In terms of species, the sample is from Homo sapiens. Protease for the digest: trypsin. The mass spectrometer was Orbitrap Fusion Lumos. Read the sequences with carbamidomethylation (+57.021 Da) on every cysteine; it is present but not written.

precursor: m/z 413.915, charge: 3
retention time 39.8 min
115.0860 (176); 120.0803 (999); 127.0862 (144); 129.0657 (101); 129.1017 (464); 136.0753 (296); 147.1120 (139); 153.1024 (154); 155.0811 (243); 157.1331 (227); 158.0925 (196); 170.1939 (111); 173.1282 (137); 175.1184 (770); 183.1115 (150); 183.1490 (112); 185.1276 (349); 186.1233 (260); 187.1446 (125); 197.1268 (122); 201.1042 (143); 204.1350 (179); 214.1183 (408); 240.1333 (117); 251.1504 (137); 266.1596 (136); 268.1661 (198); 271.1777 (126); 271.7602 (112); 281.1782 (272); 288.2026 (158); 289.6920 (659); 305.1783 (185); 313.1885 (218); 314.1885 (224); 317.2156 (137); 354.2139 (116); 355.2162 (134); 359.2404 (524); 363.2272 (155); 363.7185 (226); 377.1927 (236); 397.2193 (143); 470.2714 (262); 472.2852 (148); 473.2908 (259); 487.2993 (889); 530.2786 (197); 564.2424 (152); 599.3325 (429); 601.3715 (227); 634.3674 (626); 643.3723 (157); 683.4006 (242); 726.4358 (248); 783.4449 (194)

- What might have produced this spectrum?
  HKLQVFQALR
Probability: 98%
Could also be: none close

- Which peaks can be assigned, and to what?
  y1 +R at 175.12; y2 +L at 288.20; y3 +A at 359.24; y4 +Q at 487.30; y5 +F at 634.37; b2 +HK at 266.16; y1-17 at 158.09; y2-17 at 271.18; y4-17 at 470.27; QAL internal at 313.19; imm. F at 120.08